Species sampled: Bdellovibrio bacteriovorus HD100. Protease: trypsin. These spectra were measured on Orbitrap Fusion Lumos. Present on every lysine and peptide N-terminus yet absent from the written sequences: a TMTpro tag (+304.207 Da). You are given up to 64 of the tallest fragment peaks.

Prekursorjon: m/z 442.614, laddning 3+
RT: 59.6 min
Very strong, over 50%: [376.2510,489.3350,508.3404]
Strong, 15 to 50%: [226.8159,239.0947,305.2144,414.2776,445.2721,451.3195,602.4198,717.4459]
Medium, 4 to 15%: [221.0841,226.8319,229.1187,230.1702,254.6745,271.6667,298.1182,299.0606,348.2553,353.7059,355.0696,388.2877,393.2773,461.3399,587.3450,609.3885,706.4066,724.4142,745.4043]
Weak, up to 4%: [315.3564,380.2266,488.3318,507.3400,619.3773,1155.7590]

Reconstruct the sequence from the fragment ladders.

Neutral mass 1324.820 Da (precursor m/z 442.614, 3+).

y series | from C-terminus | start H2O + H+ (19.018):
y1 451.3195: +432.3017 = K(+304.21)
y2 508.3404: +57.0209 = G
y3 609.3885: +101.0481 = T
y4 724.4142: +115.0257 = D
From the end of the y ladder to the whole peptide (MH+): 601.41 = an unresolved gap

b ladder, starting at 1.007 for a proton, read from the N-terminus:
b1 376.2510: +375.2437 = A with the terminal +304.21
b2 489.3350: +113.0840 = L/I
b3 602.4198: +113.0848 = L/I
b4 717.4459: +115.0261 = D
The whole peptide (MH+ - H2O) lies 590.37 above the last b ion, matching an unresolved gap

The matched sequence, ALLDTGK, has a theoretical mass of 1324.821 Da. These steps cannot tell L from I.

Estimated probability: 99%
Fragment ions:
| m/z | ion |
|---|---|
| 451.3195 | y(1) |
| 508.3404 | y(2) |
| 254.6745 | y(2)++ |
| 609.3885 | y(3) |
| 724.4142 | y(4) |
| 376.2510 | b(1) |
| 489.3350 | b(2) |
| 602.4198 | b(3) |
| 717.4459 | b(4) |
| 706.4066 | y(4)-H2O |
| 353.7059 | y(4)-H2O++ |
| 348.2553 | a(1) |
| 461.3399 | a(2) |
| 229.1187 | internal LD |
| 305.2144 | tag ion |